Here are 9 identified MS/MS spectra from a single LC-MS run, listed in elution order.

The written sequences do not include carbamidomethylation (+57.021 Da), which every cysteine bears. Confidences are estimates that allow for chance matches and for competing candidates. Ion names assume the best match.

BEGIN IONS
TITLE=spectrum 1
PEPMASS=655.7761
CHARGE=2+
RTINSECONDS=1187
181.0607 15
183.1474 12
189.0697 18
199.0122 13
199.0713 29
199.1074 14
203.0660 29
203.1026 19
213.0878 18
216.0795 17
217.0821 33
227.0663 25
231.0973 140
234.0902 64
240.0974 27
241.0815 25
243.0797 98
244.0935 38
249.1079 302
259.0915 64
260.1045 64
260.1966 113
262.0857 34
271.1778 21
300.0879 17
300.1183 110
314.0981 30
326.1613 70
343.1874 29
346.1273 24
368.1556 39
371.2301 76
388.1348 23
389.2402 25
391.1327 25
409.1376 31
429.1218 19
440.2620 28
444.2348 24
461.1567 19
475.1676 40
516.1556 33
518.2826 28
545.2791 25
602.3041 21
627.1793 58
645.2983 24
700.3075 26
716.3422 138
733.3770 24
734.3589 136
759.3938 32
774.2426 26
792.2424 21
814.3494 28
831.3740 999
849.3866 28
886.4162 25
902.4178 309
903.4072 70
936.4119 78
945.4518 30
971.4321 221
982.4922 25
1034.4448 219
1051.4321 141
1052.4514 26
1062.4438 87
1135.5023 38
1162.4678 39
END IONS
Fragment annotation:
249.1079 → y2 +TE
409.1376 → y3 +C
343.1874 → b2 +WR
444.2348 → b3 +T
545.2791 → b4 +T
602.3041 → b5 +G
716.3422 → b6 +N
831.3740 → b7 +D
902.4178 → b8 +A
1062.4438 → b9 +C
231.0973 → y2-H2O
326.1613 → b2-NH3
814.3494 → b7-NH3
1034.4448 → a9
203.1026 → internal TT
234.0902 → internal CT-CO
262.0857 → internal CT
Call: WRTTGNDACTE (almost certain, 99%)
Another precursor seems to contribute: MQDSDSEEEIK, charge 2, m/z 655.78; its peaks: b2 260.1045, y2 260.1966, y3 389.2402, y4 518.2826, y6 734.3589, y7 849.3866, y8 936.4119

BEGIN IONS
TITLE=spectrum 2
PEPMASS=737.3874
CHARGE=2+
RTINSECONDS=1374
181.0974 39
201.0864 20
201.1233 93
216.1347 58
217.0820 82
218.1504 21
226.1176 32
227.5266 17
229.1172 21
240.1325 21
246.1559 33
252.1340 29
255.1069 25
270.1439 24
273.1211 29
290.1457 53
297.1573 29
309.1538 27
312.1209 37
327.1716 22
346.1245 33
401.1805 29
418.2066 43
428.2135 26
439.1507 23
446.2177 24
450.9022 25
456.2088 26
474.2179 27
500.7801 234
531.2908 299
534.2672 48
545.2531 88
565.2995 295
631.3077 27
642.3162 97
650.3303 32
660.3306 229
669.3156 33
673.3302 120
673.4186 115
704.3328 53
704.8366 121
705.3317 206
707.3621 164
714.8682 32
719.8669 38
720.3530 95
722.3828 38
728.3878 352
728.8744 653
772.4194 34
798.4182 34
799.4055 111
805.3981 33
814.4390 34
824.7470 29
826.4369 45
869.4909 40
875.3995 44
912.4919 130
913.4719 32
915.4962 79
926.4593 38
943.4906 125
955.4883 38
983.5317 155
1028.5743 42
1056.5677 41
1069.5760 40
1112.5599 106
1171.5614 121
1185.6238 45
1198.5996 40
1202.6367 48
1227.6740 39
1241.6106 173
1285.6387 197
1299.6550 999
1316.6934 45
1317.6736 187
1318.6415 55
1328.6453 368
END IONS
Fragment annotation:
290.1457 → y2 +DR
418.2066 → y3 +Q
531.2908 → y4 +L
660.3306 → y5 +E
500.7801 → y8++ +ALR
565.2995 → y9++ +E
673.3302 → y11++ +SE
216.1347 → b2 +KS
474.2179 → b4 +EE
545.2531 → b5 +A
814.4390 → b7 +LR
943.4906 → b8 +E
1056.5677 → b9 +L
1299.6550 → b11 +QD
650.3303 → b11++
273.1211 → y2-NH3
401.1805 → y3-NH3
642.3162 → y5-H2O
798.4182 → y6-H2O
799.4055 → y6-NH3
912.4919 → y7-NH3
983.5317 → y8-NH3
1112.5599 → y9-NH3
1241.6106 → y10-NH3
1328.6453 → y11-NH3
327.1716 → b3-H2O
456.2088 → b4-H2O
926.4593 → b8-NH3
1028.5743 → a9
728.3878 → precursor-H2O++
728.8744 → precursor-NH3++
201.0864 → internal EA
217.0820 → internal SE
346.1245 → internal SEE
Call: KSEEALRELQDR (almost certain, 99%)

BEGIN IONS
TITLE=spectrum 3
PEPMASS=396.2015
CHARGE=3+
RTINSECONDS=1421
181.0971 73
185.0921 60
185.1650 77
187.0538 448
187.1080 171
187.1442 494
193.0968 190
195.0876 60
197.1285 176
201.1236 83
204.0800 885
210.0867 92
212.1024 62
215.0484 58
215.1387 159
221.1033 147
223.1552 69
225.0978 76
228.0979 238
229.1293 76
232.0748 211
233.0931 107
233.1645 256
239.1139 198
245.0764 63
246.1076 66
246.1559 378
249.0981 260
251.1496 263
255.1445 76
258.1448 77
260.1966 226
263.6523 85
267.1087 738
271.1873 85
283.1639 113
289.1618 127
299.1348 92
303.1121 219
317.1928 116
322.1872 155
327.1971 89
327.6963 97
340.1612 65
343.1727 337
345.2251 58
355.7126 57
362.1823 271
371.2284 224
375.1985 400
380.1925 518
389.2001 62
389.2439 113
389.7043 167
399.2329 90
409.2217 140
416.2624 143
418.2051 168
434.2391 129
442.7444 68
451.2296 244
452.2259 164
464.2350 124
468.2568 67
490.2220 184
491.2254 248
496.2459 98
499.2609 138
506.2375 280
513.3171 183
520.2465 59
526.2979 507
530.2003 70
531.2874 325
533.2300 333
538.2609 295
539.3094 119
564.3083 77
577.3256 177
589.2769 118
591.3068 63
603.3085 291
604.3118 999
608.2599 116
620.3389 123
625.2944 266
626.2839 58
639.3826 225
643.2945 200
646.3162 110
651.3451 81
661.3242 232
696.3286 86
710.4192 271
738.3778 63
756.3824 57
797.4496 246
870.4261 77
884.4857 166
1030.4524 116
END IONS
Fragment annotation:
260.1966 → y2 +IK
526.2979 → y4 +HE
263.6523 → y4++
639.3826 → y5 +L
710.4192 → y6 +A
355.7126 → y6++
797.4496 → y7 +S
399.2329 → y7++
884.4857 → y8 +S
442.7444 → y8++
232.0748 → b2 +CA
303.1121 → b3 +A
371.2284 → y3-H2O
530.2003 → b6-H2O
204.0800 → a2
228.0979 → internal ASS-H2O
246.1076 → internal ASS
322.1872 → internal ALH
362.1823 → internal LHE-H2O
380.1925 → internal LHE
409.2217 → internal SALH
451.2296 → internal ALHE
Call: CAASSALHEIK (almost certain, 99%)
Another precursor seems to contribute: AVIEHCNLHMAER, charge 4, m/z 395.69; its peaks: y3 375.1985, y4 506.2375, y5 643.2945, y6 756.3824, y7 870.4261, y8 1030.4524

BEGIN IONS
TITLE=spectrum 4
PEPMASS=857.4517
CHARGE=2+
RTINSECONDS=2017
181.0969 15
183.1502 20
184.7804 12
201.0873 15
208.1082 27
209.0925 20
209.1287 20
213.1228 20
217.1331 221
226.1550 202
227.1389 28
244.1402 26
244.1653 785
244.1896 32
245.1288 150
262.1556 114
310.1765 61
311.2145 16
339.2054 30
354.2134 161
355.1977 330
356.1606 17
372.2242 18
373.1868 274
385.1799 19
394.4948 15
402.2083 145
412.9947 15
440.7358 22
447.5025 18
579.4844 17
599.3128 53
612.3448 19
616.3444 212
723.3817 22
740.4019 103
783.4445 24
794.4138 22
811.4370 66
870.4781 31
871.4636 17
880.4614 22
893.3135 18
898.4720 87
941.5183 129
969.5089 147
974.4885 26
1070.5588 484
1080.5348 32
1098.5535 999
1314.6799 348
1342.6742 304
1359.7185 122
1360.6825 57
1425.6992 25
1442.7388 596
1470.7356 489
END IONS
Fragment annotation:
244.1653 → y2 +PK
372.2242 → y3 +Q
616.3444 → y5 +PF
974.4885 → y9
402.2083 → b4
612.3448 → b6 +PL
740.4019 → b7 +Q
811.4370 → b8 +A
898.4720 → b9 +S
969.5089 → b10 +A
1098.5535 → b11 +E
1342.6742 → b13 +PF
1470.7356 → b14 +Q
226.1550 → y2-H2O
227.1389 → y2-NH3
354.2134 → y3-H2O
355.1977 → y3-NH3
599.3128 → y5-NH3
385.1799 → b4-NH3
723.3817 → b7-NH3
794.4138 → b8-NH3
880.4614 → b9-H2O
440.7358 → b9-H2O++
1080.5348 → b11-H2O
783.4445 → a8
870.4781 → a9
941.5183 → a10
1070.5588 → a11
1314.6799 → a13
1442.7388 → a14
201.0873 → internal AE
217.1331 → internal PF-CO
245.1288 → internal PF
373.1868 → internal PFQ
Call: SSARPLQASAEPFQPK (almost certain, 99%)

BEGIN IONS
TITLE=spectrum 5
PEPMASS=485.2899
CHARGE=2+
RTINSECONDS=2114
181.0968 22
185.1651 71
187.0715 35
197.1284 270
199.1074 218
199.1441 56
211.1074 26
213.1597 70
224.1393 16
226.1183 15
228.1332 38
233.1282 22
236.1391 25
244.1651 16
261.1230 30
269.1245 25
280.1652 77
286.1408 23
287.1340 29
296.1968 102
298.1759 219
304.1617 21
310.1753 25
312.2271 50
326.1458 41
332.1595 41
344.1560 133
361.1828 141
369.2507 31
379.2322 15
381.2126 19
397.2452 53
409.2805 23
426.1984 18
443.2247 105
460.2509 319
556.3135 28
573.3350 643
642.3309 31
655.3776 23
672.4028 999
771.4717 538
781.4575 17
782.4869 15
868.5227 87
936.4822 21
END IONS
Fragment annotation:
304.1617 → y2 +ER
361.1828 → y3 +G
460.2509 → y4 +V
573.3350 → y5 +I
672.4028 → y6 +V
771.4717 → y7 +V
868.5227 → y8 +P
199.1074 → b2 +TP
298.1759 → b3 +V
397.2452 → b4 +V
287.1340 → y2-NH3
344.1560 → y3-NH3
443.2247 → y4-NH3
556.3135 → y5-NH3
655.3776 → y6-NH3
181.0968 → b2-H2O
280.1652 → b3-H2O
379.2322 → b4-H2O
369.2507 → a4
185.1651 → internal VI-CO
187.0715 → internal GE
197.1284 → internal PV
199.1441 → internal VV
213.1597 → internal VI
286.1408 → internal VGE
296.1968 → internal PVV
312.2271 → internal VVI
409.2805 → internal PVVI
Call: TPVVIVGER (almost certain, 99%)

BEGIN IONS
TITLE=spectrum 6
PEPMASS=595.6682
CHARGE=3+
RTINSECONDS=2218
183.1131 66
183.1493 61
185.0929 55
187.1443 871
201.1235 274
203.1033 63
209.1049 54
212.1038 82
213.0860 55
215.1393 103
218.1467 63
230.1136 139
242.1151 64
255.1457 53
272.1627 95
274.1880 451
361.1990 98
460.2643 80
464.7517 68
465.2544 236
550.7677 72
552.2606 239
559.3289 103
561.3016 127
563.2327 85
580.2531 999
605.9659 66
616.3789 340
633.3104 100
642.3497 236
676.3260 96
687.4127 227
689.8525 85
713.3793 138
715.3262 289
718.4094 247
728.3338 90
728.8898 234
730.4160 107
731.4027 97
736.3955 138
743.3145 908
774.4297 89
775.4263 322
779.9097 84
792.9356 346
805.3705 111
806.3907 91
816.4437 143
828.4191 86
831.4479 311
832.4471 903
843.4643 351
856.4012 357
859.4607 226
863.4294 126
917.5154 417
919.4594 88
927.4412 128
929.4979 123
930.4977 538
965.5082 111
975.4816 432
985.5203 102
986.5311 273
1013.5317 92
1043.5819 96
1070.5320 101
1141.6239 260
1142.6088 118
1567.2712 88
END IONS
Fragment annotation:
616.3789 → y5
731.4027 → y6 +D
1141.6239 → y10
736.3955 → y13++ +SSR
792.9356 → y14++ +L
843.4643 → y15++ +T
201.1235 → b2 +VT
183.1131 → b2-H2O
Call: VTLSSRPAEIDALERK (highly likely, 90%)
Another precursor seems to contribute: RYMEYLAEQDRLAK, charge 3, m/z 595.97; its peaks: b4 580.2531, y6 730.4160, b5 743.3145, b6 856.4012, y7 859.4607, b7 927.4412, y8 930.4977, y9 1043.5819

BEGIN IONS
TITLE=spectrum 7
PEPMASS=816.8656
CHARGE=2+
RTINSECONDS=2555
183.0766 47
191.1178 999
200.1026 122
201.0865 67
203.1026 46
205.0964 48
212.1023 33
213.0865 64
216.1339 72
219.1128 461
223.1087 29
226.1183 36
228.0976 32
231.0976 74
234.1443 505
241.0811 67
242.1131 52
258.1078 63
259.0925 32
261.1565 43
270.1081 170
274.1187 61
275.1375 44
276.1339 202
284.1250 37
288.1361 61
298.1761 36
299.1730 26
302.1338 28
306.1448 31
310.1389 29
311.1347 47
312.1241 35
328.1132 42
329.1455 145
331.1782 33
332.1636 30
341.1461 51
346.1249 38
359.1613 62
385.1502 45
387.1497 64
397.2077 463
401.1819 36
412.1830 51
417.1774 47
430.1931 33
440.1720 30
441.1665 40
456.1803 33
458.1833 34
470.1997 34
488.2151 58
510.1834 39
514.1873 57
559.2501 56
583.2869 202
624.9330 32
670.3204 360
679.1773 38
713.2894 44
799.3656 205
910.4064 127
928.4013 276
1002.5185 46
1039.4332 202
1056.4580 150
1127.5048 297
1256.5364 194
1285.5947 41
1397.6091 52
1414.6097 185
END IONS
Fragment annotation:
234.1443 → y2 +SK
397.2077 → y3 +Y
583.2869 → y4 +W
670.3204 → y5 +S
799.3656 → y6 +E
928.4013 → y7 +E
1056.4580 → y8 +Q
1127.5048 → y9 +A
1256.5364 → y10 +E
1414.6097 → y12 +GT
219.1128 → b2 +AF
276.1339 → b3 +G
216.1339 → y2-H2O
1039.4332 → y8-NH3
488.2151 → b5-H2O
559.2501 → b6-H2O
191.1178 → a2
183.0766 → internal EA-H2O
200.1026 → internal AQ
201.0865 → internal EA
203.1026 → internal TE-CO
205.0964 → internal FG
213.0865 → internal TE-H2O
231.0976 → internal TE
241.0811 → internal EE-H2O
258.1078 → internal QE
259.0925 → internal EE
274.1187 → internal SW
284.1250 → internal TEA-H2O
288.1361 → internal FGT-H2O
302.1338 → internal TEA
306.1448 → internal FGT
311.1347 → internal EAQ-H2O
328.1132 → internal EES-H2O
329.1455 → internal EAQ
346.1249 → internal EES
387.1497 → internal QEE
430.1931 → internal TEAQ
Call: AFGTEAQEESWYSK (almost certain, 99%)

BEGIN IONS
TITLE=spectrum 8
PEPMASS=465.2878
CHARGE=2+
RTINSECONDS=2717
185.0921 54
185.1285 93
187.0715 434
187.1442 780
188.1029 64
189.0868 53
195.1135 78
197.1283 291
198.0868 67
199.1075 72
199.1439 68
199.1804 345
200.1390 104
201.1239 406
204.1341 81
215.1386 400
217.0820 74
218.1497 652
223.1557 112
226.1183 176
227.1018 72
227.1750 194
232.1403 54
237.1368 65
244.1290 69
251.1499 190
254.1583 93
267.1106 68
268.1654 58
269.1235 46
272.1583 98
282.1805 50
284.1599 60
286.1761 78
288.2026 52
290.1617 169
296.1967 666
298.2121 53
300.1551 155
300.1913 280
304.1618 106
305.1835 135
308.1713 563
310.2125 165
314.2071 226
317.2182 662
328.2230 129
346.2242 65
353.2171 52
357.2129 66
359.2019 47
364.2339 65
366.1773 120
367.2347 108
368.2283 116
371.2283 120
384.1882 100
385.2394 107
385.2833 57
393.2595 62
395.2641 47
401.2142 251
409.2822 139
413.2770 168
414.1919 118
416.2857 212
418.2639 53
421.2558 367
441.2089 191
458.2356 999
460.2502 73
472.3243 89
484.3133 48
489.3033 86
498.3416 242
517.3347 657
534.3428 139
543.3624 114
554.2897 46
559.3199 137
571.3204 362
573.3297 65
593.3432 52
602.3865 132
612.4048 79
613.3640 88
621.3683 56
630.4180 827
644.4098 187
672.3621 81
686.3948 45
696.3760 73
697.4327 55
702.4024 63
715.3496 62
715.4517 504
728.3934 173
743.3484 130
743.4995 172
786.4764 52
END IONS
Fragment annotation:
218.1497 → y2 +AK
317.2182 → y3 +V
416.2857 → y4 +V
517.3347 → y5 +T
630.4180 → y6 +L
743.4995 → y7 +I
187.0715 → b2 +DA
300.1551 → b3 +I
200.1390 → y2-H2O
201.1239 → y2-NH3
300.1913 → y3-NH3
612.4048 → y6-H2O
272.1583 → a3
296.1967 → internal LTV-H2O
298.2121 → internal AIL
310.2125 → internal ILT-H2O
314.2071 → internal LTV
328.2230 → internal ILT
371.2283 → internal TVVA
413.2770 → internal LTVV
Call: DAILTVVAK (almost certain, 99%)

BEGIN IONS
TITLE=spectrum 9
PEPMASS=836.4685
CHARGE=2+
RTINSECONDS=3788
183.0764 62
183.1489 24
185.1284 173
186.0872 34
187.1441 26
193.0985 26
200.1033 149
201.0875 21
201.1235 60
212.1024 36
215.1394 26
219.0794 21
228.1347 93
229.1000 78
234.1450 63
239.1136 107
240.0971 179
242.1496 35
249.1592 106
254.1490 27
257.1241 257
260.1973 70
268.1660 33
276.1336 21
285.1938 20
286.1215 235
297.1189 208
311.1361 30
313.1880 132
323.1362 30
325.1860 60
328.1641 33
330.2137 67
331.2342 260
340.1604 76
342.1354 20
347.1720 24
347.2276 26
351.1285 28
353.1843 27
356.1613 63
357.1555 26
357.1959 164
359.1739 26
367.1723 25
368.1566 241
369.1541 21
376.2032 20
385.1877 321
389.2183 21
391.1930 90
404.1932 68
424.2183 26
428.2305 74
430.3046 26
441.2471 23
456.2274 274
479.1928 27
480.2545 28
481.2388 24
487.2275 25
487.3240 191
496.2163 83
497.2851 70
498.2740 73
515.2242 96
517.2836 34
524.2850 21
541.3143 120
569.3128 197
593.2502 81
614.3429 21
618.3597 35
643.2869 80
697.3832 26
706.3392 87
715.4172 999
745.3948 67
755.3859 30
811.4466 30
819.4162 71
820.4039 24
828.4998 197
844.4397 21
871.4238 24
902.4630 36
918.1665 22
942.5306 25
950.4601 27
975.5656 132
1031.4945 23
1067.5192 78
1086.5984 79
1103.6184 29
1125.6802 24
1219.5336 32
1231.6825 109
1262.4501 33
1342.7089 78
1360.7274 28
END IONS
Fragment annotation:
260.1973 → y2 +LK
331.2342 → y3 +A
430.3046 → y4 +V
487.3240 → y5 +G
618.3597 → y6 +M
715.4172 → y7 +P
828.4998 → y8 +L
975.5656 → y9 +F
1103.6184 → y10 +Q
1231.6825 → y12 +GA
185.1284 → b2 +LA
313.1880 → b3 +Q
441.2471 → b4 +Q
498.2740 → b5 +G
569.3128 → b6 +A
844.4397 → b8 +QF
1086.5984 → y10-NH3
1342.7089 → y13-NH3
424.2183 → b4-NH3
480.2545 → b5-H2O
481.2388 → b5-NH3
285.1938 → a3
228.1347 → internal GVA
257.1241 → internal QGA
286.1215 → internal PMG
328.1641 → internal AQQ
347.1720 → internal AQF
359.1739 → internal MGVA
385.1877 → internal PMGV
389.2183 → internal QFL
404.1932 → internal GAQF
456.2274 → internal PMGVA
Call: LAQQGAQFLPMGVALK (almost certain, 99%)

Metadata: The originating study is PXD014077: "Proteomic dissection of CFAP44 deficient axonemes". This sample is of Leishmania mexicana MHOM/GT/2001/U1103 origin. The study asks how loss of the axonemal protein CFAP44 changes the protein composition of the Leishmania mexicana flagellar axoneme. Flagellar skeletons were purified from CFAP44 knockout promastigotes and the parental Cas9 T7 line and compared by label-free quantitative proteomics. Experimental condition: strain: MHOM/GT/2001/U1103 Cas9 T7; material: flagellar skeletons (axonemes) of promastigotes; genotype: parental (Cas9 T7); extract: detergent- and salt-insoluble flagellar skeleton fraction. Digested with trypsin. How were the spectra acquired? On Q Exactive, using HCD.